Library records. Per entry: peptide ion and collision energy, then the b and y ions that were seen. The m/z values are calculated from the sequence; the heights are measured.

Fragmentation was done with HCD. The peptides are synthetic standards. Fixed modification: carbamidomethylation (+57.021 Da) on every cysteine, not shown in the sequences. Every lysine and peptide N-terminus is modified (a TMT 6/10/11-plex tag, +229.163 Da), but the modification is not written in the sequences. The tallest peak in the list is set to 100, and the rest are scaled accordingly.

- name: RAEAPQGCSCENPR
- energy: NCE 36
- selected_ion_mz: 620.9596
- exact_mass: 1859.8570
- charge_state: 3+
      idx       质荷比  相对强度 (%)        归属
        1   175.119        50        y1
        2   272.172        33        y2
        3   293.679        67      b3^2
        4   329.198        25      b4^2
        5   377.724        50      b5^2
        6   386.215        33        y3
        7   441.753       100      b6^2
        8   470.264        33      b7^2
        9   515.257        17        y4
       10   550.279        33      b8^2
       11   586.351        25        b3
       12   602.745        17     y10^2
       13   657.388        33        b4
       14   673.811        25     b10^2
       15   675.288        33        y5
       16   738.332        33     b11^2
       17   762.320        75        y6
       18   795.354        50     b12^2
       19   922.351        42        y7
       20   979.372       100        y8
       21  1107.431        25        y9
       22  1204.483        25       y10
//

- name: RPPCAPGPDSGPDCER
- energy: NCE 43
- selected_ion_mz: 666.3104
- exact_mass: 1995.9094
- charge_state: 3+
      idx       质荷比  相对强度 (%)        归属
        1   175.119        67        y1
        2   193.639         2      b1^2
        3   242.166         3      b2^2
        4   290.692        27      b3^2
        5   304.162         9        y2
        6   338.640         6      y5^2
        7   370.707        40      b4^2
        8   386.271        46        b1
        9   406.226        21      b5^2
       10   454.752        16      b6^2
       11   464.192       100        y3
       12   483.263        39      b7^2
       13   516.706        10      y9^2
       14   531.789         4      b8^2
       15   545.217         4     y10^2
       16   579.219         7        y4
       17   580.377         4        b3
       18   589.303        77      b9^2
       19   593.743         8     y11^2
       20   632.819        13     b10^2
       21   661.330        27     b11^2
       22   676.272        22        y5
       23   733.293        26        y6
       24   740.407         6        b4
       25   767.370        21     b13^2
       26   806.330         6     y15^2
       27   811.445        12        b5
       28   820.325        85        y7
       29   847.385         1     b14^2
       30   911.906         2     b15^2
       31   935.352        18        y8
       32   965.519         9        b7
       33  1032.405        13        y9
       34  1089.427        20       y10
       35  1177.599         3        b9
       36  1186.479        19       y11
       37  1257.516         3       y12
       38  1264.631         2       b10
       39  1321.652         1       b11
//

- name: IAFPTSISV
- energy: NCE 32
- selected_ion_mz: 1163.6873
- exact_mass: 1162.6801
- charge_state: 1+
      idx       质荷比  相对强度 (%)        归属
        1   205.118         2        y2
        2   343.254        34        b1
        3   414.291        84        b2
        4   561.360       100        b3
        5   603.335        13        y6
        6   658.413         3        b4
        7   750.403         4        y7
        8   759.460        12        b5
        9   846.492        24        b6
       10   959.576        12        b7
       11  1046.608         7        b8
//

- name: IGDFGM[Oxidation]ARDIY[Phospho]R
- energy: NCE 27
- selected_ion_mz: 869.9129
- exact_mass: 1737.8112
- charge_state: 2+
      idx       质荷比  相对强度 (%)        归属
        1   175.119        11        y1
        2   343.254        11        b1
        3   400.276         4        b2
        4   418.149         3        y2
        5   515.303       100        b3
        6   531.233        29        y3
        7   604.800         3      b9^2
        8   612.765         7      y9^2
        9   646.260         9        y4
       10   661.342         2     b10^2
       11   662.371         5        b4
       12   698.789         3     y11^2
       13   719.393         2        b5
       14   782.857         3     b11^2
       15   873.398         4        y6
       16  1093.566         2        b8
       17  1208.593         6        b9
       18  1224.523        17        y9
//

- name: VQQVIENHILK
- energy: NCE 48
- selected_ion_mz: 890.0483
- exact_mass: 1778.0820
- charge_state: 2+
      idx       质荷比  相对强度 (%)        归属
        1   329.239        89        b1
        2   376.276        54        y1
        3   457.297        82        b2
        4   489.360        53        y2
        5   585.356       100        b3
        6   602.444        21        y3
        7   684.424        63        b4
        8   739.503         6        y4
        9   797.508        24        b5
       10   853.546         5        y5
       11   926.551        22        b6
       12  1040.594        19        b7
       13  1177.653         5        b8
//

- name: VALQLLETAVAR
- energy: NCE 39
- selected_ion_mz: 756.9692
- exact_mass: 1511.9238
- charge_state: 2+
      idx       质荷比  相对强度 (%)        归属
        1   175.119        67        y1
        2   246.156        11        y2
        3   329.239       100        b1
        4   345.224         6        y3
        5   400.276        78        b2
        6   416.262         9        y4
        7   513.360        38        b3
        8   517.309        40        y5
        9   641.418        51        b4
       10   646.352         9        y6
       11   754.502        47        b5
       12   759.436        19        y7
       13   867.586        15        b6
       14   872.520        15        y8
       15   996.629        12        b7
       16  1000.579        18        y9
       17  1097.677         5        b8
       18  1113.663        18       y10
       19  1168.714         4        b9
       20  1184.700        40       y11
       21  1267.782         3       b10
       22  1338.819         3       b11
//

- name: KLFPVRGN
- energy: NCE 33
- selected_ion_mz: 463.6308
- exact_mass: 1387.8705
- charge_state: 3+
      idx       质荷比  相对强度 (%)        归属
        1   133.061        11        y1
        2   190.082         6        y2
        3   294.218        31      b1^2
        4   346.183         2        y3
        5   350.760        32      b2^2
        6   424.294       100      b3^2
        7   472.820         8      b4^2
        8   522.354        40      b5^2
        9   542.305        30        y5
       10   689.373        10        y6
       11   802.457         7        y7
       12   847.581         2        b3
//

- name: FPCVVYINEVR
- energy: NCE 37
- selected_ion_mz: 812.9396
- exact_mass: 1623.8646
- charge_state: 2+
      idx       质荷比  相对强度 (%)        归属
        1   175.119        26        y1
        2   274.187        37        y2
        3   377.239        66        b1
        4   403.230         3        y3
        5   474.291         2        b2
        6   517.273         5        y4
        7   624.824         2     y10^2
        8   630.357         6        y5
        9   634.322        11        b3
       10   733.390        22        b4
       11   793.420        14        y6
       12   832.459        27        b5
       13   892.489        17        y7
       14   991.557        12        y8
       15   995.522        17        b6
       16  1108.606         5        b7
       17  1151.588        11        y9
       18  1222.649         4        b8
       19  1248.641       100       y10
       20  1351.692         5        b9
//

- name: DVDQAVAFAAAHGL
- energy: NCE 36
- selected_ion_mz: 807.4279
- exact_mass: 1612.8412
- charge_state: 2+
      idx       质荷比  相对强度 (%)        归属
        1   189.123         2        y2
        2   326.182       100        y3
        3   345.197        18        b1
        4   379.203         3      y8^2
        5   397.219        15        y4
        6   428.737         2      y9^2
        7   444.266         9        b2
        8   464.256         2     y10^2
        9   468.257         9        y5
       10   539.294         7        y6
       11   559.292        48        b3
       12   686.362         6        y7
       13   687.351        29        b4
       14   713.370         6     b12^2
       15   741.881         7     b13^2
       16   757.399         8        y8
       17   758.388        82        b5
       18   856.468         4        y9
       19   857.457        64        b6
       20   927.505         4       y10
       21   928.494        86        b7
       22  1075.562        30        b8
       23  1146.599        31        b9
       24  1217.636        30       b10
       25  1288.673        23       b11
//

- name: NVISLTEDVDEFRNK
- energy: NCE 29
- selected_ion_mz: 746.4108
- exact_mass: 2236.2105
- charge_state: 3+
      idx       质荷比  相对强度 (%)        归属
        1   344.213        14        b1
        2   376.276         8        y1
        3   397.248        33      y4^2
        4   443.282        17        b2
        5   461.769        65      y5^2
        6   490.319         8        y2
        7   519.282         3      y6^2
        8   556.366        18        b3
        9   568.817       100      y7^2
       10   626.330        23      y8^2
       11   643.398         8        b4
       12   741.375        16     y10^2
       13   756.482        11        b5
       14   797.917         5     y11^2
       15   841.433        33     y12^2
       16   857.529         6        b6
       17   874.457         7     b13^2
       18   897.975        38     y13^2
       19   931.478         2     b14^2
       20   947.510        16     y14^2
       21   986.572         7        b7
       22  1101.599        34        b8
       23  1315.694        23       b10
       24  1444.737         7       b11
//

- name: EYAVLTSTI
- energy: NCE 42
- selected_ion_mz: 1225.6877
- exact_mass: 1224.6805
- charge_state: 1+
      idx       质荷比  相对强度 (%)        归属
        1   233.150         2        y2
        2   359.213        90        b1
        3   522.276        94        b2
        4   593.313       100        b3
        5   692.382        26        b4
        6   805.466         5        b5
//